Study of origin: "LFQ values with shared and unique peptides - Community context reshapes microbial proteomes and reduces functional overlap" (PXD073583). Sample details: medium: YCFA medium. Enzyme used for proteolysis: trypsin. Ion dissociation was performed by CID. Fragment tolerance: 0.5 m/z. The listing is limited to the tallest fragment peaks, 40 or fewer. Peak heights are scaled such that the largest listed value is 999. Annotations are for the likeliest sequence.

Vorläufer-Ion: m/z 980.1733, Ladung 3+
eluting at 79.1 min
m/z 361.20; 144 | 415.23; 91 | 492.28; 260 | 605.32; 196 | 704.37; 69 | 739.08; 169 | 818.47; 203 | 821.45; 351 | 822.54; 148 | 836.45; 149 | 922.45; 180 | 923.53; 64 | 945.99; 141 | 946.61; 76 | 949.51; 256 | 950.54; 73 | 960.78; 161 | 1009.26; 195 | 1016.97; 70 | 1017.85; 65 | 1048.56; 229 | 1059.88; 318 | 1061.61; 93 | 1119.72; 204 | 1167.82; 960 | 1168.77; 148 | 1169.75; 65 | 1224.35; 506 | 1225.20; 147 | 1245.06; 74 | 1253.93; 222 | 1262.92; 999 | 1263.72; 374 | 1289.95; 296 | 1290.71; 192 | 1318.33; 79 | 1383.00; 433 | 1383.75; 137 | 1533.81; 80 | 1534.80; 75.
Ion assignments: y3 361.20, b4 415.23, y4 492.28, y5 605.32, y7 818.47, b8 821.45, b8 13C 822.54, b9 922.45, b9 13C 923.53, b19^2 945.99, y8 949.51, y8 13C 950.54, y18^2 960.78, y19^2 1009.26, y9 1048.56, y20^2 1059.88, y10 1119.72, b23^2 1167.82, b24^2 1224.35, y24-H2O^2 1253.93, y24^2 1262.92, b25^2 1289.95, b27^2 1383.00, b15 1533.81, b15 13C 1534.80
Peptide: DLGEPPLVTPSSQIVGTQAVMNVLMGER, 90%
Molecular formula: C126H212N34O42S2; Monoisotopic mass: 2937.4940 Da; Error: +1.4 ppm; Matched intensity: 78%; Cleavages seen: 13 of 27; Protein: Oxaloacetate decarboxylase, alpha subunit (SAMN02745229_02299, A0A1M5ZJA4); Residues: 338-365; Organism: Butyrivibrio fibrisolvens; Order not fixed by the main ion series: D1-E4, P5-V8, S11-V15, G16-Q18, N22-V23, G26-E27